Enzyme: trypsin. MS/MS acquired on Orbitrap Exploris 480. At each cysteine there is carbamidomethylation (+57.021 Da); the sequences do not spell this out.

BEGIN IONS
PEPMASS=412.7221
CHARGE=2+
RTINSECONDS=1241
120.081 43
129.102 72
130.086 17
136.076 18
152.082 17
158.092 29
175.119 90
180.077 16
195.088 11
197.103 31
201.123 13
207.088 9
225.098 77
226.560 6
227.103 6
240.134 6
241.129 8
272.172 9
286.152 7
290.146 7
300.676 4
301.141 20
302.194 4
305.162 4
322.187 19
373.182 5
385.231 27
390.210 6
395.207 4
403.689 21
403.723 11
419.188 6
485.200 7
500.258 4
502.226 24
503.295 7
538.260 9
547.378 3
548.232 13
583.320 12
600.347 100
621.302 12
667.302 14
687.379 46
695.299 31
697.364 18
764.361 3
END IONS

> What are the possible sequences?
HSPLSQR
Chance of being right: 98%
Alternatives: none close

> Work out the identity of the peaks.
y1-NH3 = 158.092, y1 = 175.119, a2 = 197.103, internal-LS = 201.123, b2-H2O = 207.088, b2 = 225.098, y2-NH3 = 286.152, y5^2 = 300.676, y3-NH3 = 373.182, y3 = 390.210, y4 = 503.295, y5-NH3 = 583.320, y5 = 600.347, y6 = 687.379

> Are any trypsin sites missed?
No.